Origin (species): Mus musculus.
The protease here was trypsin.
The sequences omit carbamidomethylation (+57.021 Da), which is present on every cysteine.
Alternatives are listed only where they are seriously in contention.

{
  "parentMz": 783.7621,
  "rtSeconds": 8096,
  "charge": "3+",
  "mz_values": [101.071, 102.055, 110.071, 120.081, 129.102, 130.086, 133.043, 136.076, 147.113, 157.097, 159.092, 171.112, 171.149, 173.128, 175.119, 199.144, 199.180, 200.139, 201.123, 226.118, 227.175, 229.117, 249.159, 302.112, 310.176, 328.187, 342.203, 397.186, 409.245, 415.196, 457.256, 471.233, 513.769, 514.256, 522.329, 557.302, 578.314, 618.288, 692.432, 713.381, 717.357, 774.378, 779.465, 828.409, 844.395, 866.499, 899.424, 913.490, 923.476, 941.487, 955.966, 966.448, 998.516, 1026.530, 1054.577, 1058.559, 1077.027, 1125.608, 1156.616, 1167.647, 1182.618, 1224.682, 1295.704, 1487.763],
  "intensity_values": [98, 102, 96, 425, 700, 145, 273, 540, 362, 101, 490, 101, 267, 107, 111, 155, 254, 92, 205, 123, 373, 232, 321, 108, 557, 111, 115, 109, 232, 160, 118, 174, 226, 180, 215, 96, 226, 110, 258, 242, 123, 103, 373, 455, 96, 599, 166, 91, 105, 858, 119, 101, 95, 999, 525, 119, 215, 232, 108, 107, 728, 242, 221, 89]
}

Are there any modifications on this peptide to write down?
Modifications to report: none.

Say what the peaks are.
  147.113 y1
  310.176 y2
  409.245 y3
  522.329 y4
  692.432 y6
  779.465 y7
  866.499 y8
  1026.530 y9
  513.769 y9++
  1125.608 y10
  1182.618 y11
  1295.704 y12
  200.139 b2
  713.381 b7
  828.409 b8
  941.487 b9
  1054.577 b10
  1224.682 b12
  129.102 y1-H2O
  130.086 y1-NH3
  923.476 b9-H2O
  157.097 int(GV)
  171.112 int(LG)
  199.180 int(II-CO)
  201.123 int(DL-CO)
  227.175 int(II)
  229.117 int(DL)
  328.187 int(VDI)
  342.203 int(DII)
  102.055 immonium E
  133.043 immonium C(cam)
  136.076 immonium Y

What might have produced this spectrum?
1. AKDLEGVDIILGVCSSGLLVYK (confidence 99%)

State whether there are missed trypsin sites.
The sequence shows 1: after K2.

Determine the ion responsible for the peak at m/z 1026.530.
Assignment for m/z 1026.530: y9, i.e. the last 9 residues (CSSGLLVYK), charge 1+.

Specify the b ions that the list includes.
b2, b7, b8, b9, b10 and b12.

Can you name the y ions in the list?
y1, y2, y3, y4, y6, y7, y8, y9, y10, y11 and y12.